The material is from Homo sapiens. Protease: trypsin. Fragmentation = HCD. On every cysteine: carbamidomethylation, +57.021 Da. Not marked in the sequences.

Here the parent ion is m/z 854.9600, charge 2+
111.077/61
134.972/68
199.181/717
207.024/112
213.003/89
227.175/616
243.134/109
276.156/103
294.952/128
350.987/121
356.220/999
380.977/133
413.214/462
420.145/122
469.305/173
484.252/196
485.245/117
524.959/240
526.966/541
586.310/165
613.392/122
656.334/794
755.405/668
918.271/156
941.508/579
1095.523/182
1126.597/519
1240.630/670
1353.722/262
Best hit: IIEINGQSVVATAHEK
Confidence: high, 90%
Modifications: none | Calculated mass: 1707.9155 Da | Precursor mass error: -5.9 ppm | Source protein: Amyloid-beta A4 precursor protein-binding family A member 2 (APBA2, Q99767) | Species: Homo sapiens | Observed mass: 1707.905 Da | Residues whose order the peaks leave open: G6-Q7, S8-V9, A11-T12, E15-K16
Ions assigned: 276.16 -> y2; 413.21 -> y3; 484.25 -> y4; 656.33 -> y6; 755.41 -> y7; 941.51 -> y9; 1126.60 -> y11; 1240.63 -> y12; 1353.72 -> y13; 227.18 -> b2; 356.22 -> b3; 469.31 -> b4; 199.18 -> a2; 243.13 -> internal IE